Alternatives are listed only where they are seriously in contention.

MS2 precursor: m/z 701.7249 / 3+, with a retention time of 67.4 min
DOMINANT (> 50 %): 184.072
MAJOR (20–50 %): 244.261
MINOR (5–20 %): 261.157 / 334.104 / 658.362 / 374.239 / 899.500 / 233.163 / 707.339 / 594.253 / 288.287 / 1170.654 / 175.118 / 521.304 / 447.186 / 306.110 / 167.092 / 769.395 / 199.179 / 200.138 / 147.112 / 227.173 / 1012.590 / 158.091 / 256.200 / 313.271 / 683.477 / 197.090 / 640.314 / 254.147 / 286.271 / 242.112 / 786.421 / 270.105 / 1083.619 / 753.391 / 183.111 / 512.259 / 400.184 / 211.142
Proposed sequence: (cam)-M(ox)ELFLLLSAILQHFNLK
Probability correct: 0.75
Could also be: other (0.25)
Ions assigned:
  261.157 y4++
  334.104 b2
  658.362 y5
  374.239 y3
  899.500 y7
  707.339 b5
  594.253 b4
  1170.654 y10
  521.304 y4
  447.186 b3
  306.110 a2
  769.395 y6-NH3
  147.112 y1
  1012.590 y8
  786.421 y6
  270.105 b2-CH4SO
  1083.619 y9
  512.259 int(HFNL)

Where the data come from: Runs compare knockout and wild-type samples across two acquisition batches. The later batch pairs liver and lung samples from individual knockout and wild-type animals; the earlier batch splits samples into H and L groups. The sample: genotype: wild type. Enzyme: trypsin. The data were collected using HCD fragmentation.